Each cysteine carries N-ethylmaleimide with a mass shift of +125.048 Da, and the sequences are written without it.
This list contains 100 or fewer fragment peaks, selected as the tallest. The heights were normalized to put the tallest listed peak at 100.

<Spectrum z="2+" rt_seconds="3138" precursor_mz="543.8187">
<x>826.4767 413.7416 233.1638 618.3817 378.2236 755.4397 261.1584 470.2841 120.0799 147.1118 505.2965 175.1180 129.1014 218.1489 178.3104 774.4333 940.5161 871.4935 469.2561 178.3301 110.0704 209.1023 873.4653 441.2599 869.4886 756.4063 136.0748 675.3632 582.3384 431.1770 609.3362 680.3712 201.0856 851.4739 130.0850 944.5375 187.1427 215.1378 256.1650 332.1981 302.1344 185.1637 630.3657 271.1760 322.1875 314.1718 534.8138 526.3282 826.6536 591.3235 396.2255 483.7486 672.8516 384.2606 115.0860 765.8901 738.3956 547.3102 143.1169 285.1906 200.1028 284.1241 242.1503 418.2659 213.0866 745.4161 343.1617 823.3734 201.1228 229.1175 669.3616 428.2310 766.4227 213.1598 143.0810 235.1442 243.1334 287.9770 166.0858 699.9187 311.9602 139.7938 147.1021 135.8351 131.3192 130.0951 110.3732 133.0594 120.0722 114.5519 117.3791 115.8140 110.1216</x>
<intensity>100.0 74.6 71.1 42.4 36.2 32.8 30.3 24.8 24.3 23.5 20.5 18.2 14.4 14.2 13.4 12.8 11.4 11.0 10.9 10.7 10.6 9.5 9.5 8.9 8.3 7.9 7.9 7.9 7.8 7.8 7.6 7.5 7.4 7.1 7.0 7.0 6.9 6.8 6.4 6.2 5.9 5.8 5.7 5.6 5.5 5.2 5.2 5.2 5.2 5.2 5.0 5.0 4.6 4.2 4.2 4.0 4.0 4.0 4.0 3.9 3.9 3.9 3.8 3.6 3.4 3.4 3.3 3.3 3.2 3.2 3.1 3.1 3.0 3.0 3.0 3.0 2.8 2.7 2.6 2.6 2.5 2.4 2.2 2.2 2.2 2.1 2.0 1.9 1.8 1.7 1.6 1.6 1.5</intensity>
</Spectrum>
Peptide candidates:
1) FIAHLSSLAK | very strong
Formula: C51H83N13O13
Precursor error: -0.4 ppm
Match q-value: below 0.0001
Precursor neutral mass: 1085.623 Da
Peptide ends: one end was not made by the enzyme
Ion assignments: 110.0704 (immonium H); 120.0799 (immonium F); 129.1014 (y1-H2O); 130.0850 (y1-NH3); 147.1118 (y1); 201.1228 (y2-NH3); 209.1023 (int. AH); 218.1489 (y2); 233.1638 (a2); 261.1584 (b2); 322.1875 (int. IAH); 332.1981 (b3); 378.2236 (y7 2+); 413.7416 (y8 2+); 418.2659 (y4); 441.2599 (a4); 469.2561 (b4); 470.2841 (y9 2+); 505.2965 (y5); 534.8138 (precursor-H2O 2+); 582.3384 (b5); 618.3817 (y6); 669.3616 (b6); 738.3956 (b7-H2O); 755.4397 (y7); 756.4063 (b7); 826.4767 (y8); 851.4739 (b8-H2O); 869.4886 (b8); 940.5161 (b9)

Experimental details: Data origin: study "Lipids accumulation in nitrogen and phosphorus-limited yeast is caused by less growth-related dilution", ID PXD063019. Species in the dataset: Yarrowia lipolytica and Rhodotorula toruloides. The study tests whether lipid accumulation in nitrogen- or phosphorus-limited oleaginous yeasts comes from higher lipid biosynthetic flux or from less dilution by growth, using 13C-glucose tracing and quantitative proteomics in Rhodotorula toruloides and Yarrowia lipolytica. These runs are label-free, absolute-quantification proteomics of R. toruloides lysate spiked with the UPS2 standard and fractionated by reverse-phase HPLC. Proteolysis: trypsin. Note that fragmentation was by HCD.